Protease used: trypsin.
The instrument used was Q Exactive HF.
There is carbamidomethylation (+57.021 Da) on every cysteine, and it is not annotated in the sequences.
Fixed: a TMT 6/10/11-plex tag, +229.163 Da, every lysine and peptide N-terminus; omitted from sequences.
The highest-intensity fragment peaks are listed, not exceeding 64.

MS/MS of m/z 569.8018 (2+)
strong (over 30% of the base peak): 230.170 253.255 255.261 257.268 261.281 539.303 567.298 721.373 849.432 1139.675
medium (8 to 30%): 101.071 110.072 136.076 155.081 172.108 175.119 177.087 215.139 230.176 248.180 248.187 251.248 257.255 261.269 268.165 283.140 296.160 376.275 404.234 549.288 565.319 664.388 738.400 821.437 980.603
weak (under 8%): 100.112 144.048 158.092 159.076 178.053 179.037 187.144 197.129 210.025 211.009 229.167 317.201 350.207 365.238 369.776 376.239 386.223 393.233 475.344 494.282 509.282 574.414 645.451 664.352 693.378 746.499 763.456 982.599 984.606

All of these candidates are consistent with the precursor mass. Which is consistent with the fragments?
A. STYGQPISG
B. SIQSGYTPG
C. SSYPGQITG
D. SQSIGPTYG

C = SSYPGQITG.

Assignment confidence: almost certain
Explained peaks: 177.087 -> y2, 317.201 -> b1, 404.234 -> b2, 567.298 -> b3, 664.352 -> b4, 721.373 -> b5, 849.432 -> b6, 159.076 -> y2-H2O, 386.223 -> b2-H2O, 549.288 -> b3-H2O, 376.239 -> a2, 539.303 -> a3, 693.378 -> a5, 821.437 -> a6, 283.140 -> internal-PGQ, 101.071 -> imm Q, 136.076 -> imm Y, 230.170 -> tag ion